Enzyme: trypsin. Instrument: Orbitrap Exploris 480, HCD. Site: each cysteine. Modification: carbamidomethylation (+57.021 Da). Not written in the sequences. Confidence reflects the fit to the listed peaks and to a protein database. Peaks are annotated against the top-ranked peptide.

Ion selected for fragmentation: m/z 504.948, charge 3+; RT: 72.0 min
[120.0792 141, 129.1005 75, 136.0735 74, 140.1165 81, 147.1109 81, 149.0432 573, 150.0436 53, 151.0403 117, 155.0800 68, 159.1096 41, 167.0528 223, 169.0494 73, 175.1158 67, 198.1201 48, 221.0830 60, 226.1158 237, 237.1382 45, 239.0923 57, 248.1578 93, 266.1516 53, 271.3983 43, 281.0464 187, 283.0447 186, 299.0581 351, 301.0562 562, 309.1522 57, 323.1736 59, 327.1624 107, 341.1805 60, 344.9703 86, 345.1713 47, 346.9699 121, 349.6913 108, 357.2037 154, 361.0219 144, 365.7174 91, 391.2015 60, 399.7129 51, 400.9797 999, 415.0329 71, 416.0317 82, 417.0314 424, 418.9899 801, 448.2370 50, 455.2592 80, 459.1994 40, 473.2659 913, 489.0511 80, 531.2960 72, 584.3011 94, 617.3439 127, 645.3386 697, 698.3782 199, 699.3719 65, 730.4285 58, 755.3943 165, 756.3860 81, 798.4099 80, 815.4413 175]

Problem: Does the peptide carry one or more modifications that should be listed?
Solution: Modifications to report: none.

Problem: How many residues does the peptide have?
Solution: It has 14 residues.

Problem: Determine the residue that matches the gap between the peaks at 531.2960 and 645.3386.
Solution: Gap of 114.0426 observed, consistent with residue mass 114.0429 for asparagine (N).

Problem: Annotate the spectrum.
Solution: 147.1109: y1 | 248.1578: y2 | 473.2659: y5 | 237.1382: y5 2+ | 698.3782: y7 | 349.6913: y7 2+ | 755.3943: y8 | 531.2960: b4 | 266.1516: b4 2+ | 645.3386: b5 | 323.1736: b5 2+ | 815.4413: b7 | 129.1005: y1-H2O | 455.2592: y5-H2O | 584.3011: y6-NH3 | 341.1805: y7-NH3 2+ | 798.4099: b7-NH3 | 399.7129: b7-NH3 2+ | 448.2370: b8-NH3 2+ | 617.3439: a5 | 226.1158: int(PGA) | 327.1624: int(PGAT) | 120.0792: imm. F

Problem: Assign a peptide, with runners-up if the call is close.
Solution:
1. FRLNNLGPQPGATK [0.99]

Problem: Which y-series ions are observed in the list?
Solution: y1, y2, y5, y7 and y8.

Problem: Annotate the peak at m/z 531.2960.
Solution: m/z 531.2960 corresponds to b4, i.e. the first 4 residues (FRLN), charge 1+.

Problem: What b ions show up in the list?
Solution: b4, b5 and b7.

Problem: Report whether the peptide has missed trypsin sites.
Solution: The count is 1, after R2.